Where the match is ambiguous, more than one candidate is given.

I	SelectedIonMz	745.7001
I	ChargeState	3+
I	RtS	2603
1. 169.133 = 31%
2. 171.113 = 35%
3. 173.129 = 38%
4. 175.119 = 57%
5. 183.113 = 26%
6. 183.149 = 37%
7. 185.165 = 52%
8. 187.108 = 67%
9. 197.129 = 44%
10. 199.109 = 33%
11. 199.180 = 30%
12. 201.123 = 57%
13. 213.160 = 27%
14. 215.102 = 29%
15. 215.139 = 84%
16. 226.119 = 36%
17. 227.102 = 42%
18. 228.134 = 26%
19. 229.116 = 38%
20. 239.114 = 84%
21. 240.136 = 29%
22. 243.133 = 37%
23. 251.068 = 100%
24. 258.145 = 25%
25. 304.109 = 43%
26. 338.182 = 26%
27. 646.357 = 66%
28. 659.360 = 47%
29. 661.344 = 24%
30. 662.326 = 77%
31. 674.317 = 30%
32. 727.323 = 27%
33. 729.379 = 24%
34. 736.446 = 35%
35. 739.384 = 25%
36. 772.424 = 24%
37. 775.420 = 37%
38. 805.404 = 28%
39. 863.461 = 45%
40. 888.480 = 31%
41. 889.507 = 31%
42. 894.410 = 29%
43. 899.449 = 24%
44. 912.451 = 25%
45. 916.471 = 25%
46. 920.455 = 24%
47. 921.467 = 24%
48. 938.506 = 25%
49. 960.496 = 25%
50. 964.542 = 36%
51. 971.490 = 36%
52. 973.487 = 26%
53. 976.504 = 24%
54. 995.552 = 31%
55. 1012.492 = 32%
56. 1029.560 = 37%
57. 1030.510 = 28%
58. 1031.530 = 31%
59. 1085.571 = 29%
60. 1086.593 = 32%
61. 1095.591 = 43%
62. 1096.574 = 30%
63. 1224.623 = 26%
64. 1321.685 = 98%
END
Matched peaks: y1 175.119, b2 239.114, b3 338.182, y11++ 661.344, y6 736.446, b8-H2O 894.410, y8 964.542, y9 1095.591, y10 1224.623, y11 1321.685
Proposed peptides:
1) THVDCDKLPEMDLSLFITR via the M+2 peak - fairly confident
Protein: Peroxidase (PMEA_00003783, A0AAU9WDK4)

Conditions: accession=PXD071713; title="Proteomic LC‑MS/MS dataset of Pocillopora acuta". The material is from Pocillopora acuta. Recorded for this sample: material: whole larvae (pool of 10); time: planula larva. The peptides come from proteins digested with trypsin. Mass spectrometer Q Exactive HF, fragmentation HCD.